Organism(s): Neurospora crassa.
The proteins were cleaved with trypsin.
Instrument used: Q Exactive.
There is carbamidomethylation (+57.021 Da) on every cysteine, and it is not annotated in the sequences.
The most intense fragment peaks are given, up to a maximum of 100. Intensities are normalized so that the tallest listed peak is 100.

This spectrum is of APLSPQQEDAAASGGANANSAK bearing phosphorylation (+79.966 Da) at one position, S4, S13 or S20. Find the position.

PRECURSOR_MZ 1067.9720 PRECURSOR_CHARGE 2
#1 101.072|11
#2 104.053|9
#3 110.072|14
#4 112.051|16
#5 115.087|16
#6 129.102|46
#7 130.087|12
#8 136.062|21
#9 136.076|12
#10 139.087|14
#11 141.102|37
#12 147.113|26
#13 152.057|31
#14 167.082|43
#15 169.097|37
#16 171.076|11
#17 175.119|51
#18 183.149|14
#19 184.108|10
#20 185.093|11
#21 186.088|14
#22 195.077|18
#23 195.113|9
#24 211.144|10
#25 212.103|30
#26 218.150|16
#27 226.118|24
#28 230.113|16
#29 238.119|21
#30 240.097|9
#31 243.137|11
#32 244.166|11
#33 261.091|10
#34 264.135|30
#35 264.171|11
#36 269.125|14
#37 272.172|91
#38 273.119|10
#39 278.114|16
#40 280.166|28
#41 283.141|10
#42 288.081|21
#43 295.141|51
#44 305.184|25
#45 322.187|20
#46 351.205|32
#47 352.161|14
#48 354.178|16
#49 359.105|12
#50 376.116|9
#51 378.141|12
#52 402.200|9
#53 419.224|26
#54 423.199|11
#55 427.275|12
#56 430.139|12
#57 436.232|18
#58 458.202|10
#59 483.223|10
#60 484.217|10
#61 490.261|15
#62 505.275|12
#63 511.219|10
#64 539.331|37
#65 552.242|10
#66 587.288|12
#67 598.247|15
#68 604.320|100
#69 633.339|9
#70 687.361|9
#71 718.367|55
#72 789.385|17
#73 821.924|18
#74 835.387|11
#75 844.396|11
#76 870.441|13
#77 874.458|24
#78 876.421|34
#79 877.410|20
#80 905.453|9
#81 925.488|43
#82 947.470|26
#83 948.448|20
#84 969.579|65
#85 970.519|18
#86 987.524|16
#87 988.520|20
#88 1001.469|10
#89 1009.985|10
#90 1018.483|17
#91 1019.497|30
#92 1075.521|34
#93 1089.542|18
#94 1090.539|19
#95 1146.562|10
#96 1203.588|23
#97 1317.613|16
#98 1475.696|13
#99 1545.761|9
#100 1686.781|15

The position is S4, as in APLS[Phospho]PQQEDAAASGGANANSAK. On the basis of y10 at 876.421, y11 at 947.470 and y13 at 1089.542, the site that fits is S4, not S13. Evidence: y4 at 419.224, y10 at 876.421 and y11 at 947.470. Fits S4. Does not fit S20.

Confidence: very strong
Fragment annotation:
m/z 101.072: imm Q
m/z 129.102: y1-H2O
m/z 130.087: y1-NH3
m/z 141.102: a2
m/z 147.113: y1
m/z 169.097: b2
m/z 186.088: int. GGA
m/z 212.103: int. AAS-H2O
m/z 218.150: y2
m/z 230.113: int. AAS
m/z 264.171: b3-H2O
m/z 273.119: int. ANS
m/z 305.184: y3
m/z 351.205: b4-H3PO4
m/z 354.178: int. PQQ
m/z 378.141: int. PLS[Phospho]
m/z 402.200: y4-NH3
m/z 419.224: y4
m/z 483.223: int. PQQE
m/z 490.261: y5
m/z 587.288: y6-NH3
m/z 598.247: int. PQQED
m/z 789.385: y9
m/z 835.387: y18-NH3++
m/z 876.421: y10
m/z 947.470: y11
m/z 948.448: b9-H3PO4
m/z 1001.469: y12-NH3
m/z 1018.483: y12
m/z 1019.497: b10-H3PO4
m/z 1089.542: y13
m/z 1090.539: y13 M+1
m/z 1686.781: y18